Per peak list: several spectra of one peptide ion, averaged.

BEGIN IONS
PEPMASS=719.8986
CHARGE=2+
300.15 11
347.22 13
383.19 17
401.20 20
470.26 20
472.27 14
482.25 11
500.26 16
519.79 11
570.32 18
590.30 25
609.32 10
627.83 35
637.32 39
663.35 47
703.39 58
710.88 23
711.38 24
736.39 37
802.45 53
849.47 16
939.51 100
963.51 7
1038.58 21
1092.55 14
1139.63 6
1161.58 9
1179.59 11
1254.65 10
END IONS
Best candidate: IADTVHVLNESIK (confident)
Formula: C63H107N17O21
Theoretical neutral mass: 1437.7827 Da
Intensity explained: 98%
Protein match: Adenylosuccinate synthetase, chloroplastic (PURA, O24578)
Taxon: Zea mays
Interpreted peaks:
| m/z | ion |
|---|---|
| 939.51 | y8+ |
| 703.39 | y6+ |
| 802.45 | y7+ |
| 663.35 | y12++ |
| 637.32 | b6+ |
| 736.39 | b7+ |
| 627.83 | y11++ |
| 590.30 | y5+ |
| 711.38 | prec-NH3++ |
| 710.88 | prec-H2O++ |
| 1038.58 | y9+ |
| 470.26 | y8++ |
| 401.20 | b4+ |
| 570.32 | y10++ |
| 383.19 | b4-H2O+ |
| 849.47 | b8+ |
| 500.26 | b5+ |
| 472.27 | a5+ |
| 1092.55 | b10+ |
| 347.22 | y3+ |
| 1179.59 | b11+ |
| 300.15 | b3+ |
| 519.79 | y9++ |
| 1254.65 | y11+ |
| 609.32 | a6+ |
| 1161.58 | b11-H2O+ |
| 963.51 | b9+ |
| 1139.63 | y10+ |

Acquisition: Source species: Zea mays. Peptides were fragmented with CID.